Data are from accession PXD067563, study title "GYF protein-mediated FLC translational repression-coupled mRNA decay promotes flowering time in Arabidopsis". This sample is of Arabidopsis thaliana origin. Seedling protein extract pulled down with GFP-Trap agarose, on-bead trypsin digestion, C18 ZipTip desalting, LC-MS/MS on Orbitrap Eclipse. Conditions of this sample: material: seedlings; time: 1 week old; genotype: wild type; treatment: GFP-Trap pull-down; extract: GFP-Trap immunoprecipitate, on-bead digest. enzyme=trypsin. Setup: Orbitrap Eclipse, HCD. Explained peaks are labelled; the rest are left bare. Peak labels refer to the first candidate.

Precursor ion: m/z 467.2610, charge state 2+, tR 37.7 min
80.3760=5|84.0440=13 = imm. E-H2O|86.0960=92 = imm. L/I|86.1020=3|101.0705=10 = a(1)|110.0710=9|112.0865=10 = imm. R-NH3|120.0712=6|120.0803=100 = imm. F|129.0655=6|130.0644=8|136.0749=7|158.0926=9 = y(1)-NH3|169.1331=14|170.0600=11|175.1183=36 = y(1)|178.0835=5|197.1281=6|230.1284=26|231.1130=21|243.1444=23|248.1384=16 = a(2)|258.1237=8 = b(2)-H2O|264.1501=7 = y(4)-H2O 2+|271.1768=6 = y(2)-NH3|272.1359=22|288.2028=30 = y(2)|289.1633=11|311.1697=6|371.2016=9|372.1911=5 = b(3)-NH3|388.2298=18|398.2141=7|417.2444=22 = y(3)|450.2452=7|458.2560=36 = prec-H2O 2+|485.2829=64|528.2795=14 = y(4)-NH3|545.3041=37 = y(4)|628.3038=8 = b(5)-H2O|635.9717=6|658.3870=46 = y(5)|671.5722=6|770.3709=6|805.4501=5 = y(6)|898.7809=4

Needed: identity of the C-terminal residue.
Arginine, R.

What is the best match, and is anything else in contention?
QFLQEIR
Est. probability: 0.99

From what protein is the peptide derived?
Cytidine deaminase 1 (CDA1, O65896), residues 109 to 115; number of other genes with the same peptide: 1.

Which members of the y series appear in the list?
y1, y2, y3, y4, y5 and y6.

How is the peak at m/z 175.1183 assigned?
The ion observed at m/z 175.1183 is y(1). It represents the last residue (R), charge 1+.